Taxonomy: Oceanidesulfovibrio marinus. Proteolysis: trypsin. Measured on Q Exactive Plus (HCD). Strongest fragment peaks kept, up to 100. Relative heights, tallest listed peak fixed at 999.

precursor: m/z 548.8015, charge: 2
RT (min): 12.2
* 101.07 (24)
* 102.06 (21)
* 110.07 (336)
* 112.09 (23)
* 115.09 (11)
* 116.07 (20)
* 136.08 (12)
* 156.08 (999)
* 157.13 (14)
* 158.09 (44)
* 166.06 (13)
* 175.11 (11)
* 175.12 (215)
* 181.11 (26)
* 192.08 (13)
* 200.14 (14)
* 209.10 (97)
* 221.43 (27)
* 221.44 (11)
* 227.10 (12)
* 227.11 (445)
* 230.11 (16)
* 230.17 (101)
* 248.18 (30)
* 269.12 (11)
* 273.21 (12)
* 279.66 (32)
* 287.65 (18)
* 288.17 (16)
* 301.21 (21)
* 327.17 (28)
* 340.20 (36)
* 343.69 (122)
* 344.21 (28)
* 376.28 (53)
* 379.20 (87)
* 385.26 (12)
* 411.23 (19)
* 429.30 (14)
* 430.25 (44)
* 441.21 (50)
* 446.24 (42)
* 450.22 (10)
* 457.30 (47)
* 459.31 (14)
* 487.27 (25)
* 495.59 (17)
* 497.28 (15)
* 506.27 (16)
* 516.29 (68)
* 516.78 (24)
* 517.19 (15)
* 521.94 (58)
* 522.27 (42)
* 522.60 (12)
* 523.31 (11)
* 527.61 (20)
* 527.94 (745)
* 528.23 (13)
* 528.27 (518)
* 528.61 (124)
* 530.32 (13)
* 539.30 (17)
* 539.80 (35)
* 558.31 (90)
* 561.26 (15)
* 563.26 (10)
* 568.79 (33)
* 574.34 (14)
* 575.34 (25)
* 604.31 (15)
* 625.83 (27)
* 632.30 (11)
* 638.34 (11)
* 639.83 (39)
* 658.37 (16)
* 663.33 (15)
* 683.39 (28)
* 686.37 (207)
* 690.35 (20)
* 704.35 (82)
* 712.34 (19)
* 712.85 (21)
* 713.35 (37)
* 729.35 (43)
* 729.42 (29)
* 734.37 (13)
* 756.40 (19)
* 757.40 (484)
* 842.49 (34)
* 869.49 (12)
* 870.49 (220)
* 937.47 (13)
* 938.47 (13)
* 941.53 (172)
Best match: [TMT6plex]-AEGAQAIAH - confident
Calculated monoisotopic mass: 1095.5876 Da
Error: +0.8 ppm
Cleavages seen: 8 of 8
Protein match: Argininosuccinate synthase (argG, A0A6P1ZFM9)
Protein positions: 109-117
Protein's organism: Oceanidesulfovibrio marinus
Observed mass: 1095.588 Da
Specificity: one end was not made by the enzyme
Ions assigned:
156.08 → y1+
227.11 → y2+
340.20 → y3+
411.23 → y4+
539.30 → y5+
301.21 → b1+
430.25 → b2+
487.27 → b3+
558.31 → b4+
686.37 → b5+
757.40 → b6+
870.49 → b7+
941.53 → b8+
209.10 → y2-H2O+
522.27 → y5-NH3+
273.21 → a1+
530.32 → a4+
658.37 → a5+
842.49 → a7+
539.80 → precursor-H2O++
101.07 → Q immonium
102.06 → E immonium
110.07 → H immonium
230.17 → tag ion